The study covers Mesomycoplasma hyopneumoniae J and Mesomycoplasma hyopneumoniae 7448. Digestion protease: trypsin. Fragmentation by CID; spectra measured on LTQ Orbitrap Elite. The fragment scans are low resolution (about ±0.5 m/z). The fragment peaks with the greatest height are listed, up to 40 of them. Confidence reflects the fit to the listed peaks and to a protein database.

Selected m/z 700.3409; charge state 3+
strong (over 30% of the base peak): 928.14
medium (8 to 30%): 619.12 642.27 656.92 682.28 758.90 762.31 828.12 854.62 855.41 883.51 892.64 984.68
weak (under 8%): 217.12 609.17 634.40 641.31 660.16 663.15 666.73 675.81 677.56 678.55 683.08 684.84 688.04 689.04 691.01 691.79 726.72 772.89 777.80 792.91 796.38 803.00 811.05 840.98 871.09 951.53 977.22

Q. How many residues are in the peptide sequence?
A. 18 residues.

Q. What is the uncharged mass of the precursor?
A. The neutral mass is 2098.001 Da, from (m/z − 1.00728) × 3.

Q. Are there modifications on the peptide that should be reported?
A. No.

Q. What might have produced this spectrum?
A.
1. MLAEMAVHHQSDFENIVK: 99%

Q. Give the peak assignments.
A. 951.53 y8, 677.56 y11²⁺, 762.31 y13²⁺, 828.12 y14²⁺, 892.64 y15²⁺, 928.14 y16²⁺, 984.68 y17²⁺, 656.92 y17³⁺, 883.51 b8, 675.81 b12²⁺, 871.09 b15²⁺, 977.22 b17²⁺, 217.12 a2

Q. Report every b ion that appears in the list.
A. b8, b12, b15 and b17.

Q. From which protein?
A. Large ribosomal subunit protein bL20 (rplT, Q4A8P1, Mesomycoplasma hyopneumoniae), residues 93 to 110.

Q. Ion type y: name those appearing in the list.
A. y8, y11, y13, y14, y15, y16 and y17.